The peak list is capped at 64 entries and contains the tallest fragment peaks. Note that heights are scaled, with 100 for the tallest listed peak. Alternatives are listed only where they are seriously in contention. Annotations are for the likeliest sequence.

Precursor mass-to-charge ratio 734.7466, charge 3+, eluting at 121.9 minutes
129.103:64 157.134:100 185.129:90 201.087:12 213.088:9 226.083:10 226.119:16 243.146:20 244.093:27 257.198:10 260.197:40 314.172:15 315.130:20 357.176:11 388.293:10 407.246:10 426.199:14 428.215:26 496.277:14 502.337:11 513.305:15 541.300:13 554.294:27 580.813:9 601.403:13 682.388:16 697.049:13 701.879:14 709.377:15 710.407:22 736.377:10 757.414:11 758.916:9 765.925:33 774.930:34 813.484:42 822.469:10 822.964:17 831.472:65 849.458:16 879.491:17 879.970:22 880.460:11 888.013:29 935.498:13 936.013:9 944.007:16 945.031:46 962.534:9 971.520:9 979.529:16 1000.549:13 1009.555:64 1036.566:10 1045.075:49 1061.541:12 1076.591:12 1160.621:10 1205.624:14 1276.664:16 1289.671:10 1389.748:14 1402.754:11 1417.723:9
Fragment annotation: y2 +KI (260.197), y3 +K (388.293), y4 +N (502.337), y5 +V (601.403), y7 +PD (813.484), y7++ (407.246), y12++ (710.407), y13++ +E (774.930), y14++ +L (831.472), y15++ +L (888.013), y16++ +N (945.031), y17++ +E (1009.555), y18++ +A (1045.075), y18+++ (697.049), b2 +LA (185.129), b3 +E (314.172), b4 +N (428.215), b5 +L (541.300), b12 (1389.748), y13-H2O++ (765.925), y14-H2O++ (822.469), y14-NH3++ (822.964), y17-H2O++ (1000.549), y18-NH3++ (1036.566), a2 (157.134), a5 (513.305), internal-AE (201.087), internal-PD (213.088), internal-EN-H2O (226.083), internal-NK (243.146), internal-EN (244.093), internal-KK (257.198), internal-AEN (315.130), internal-ENL (357.176), internal-PDVN (426.199), internal-PDVNK (554.294), internal-PDVNKK (682.388)
What it could be:
- LAENLLEALREHPDVNKKI | confident, 99%
PTMs: none | Formula: C97H164N28O30 | Calculated monoisotopic mass: 2201.2168 Da | Precursor error: +0.5 ppm | Intensity explained: 71% | Precursor neutral mass: 2201.218 Da

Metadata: Digest: Asp-N. The measurements used Orbitrap Exploris 480 as the mass spectrometer and HCD for fragmentation.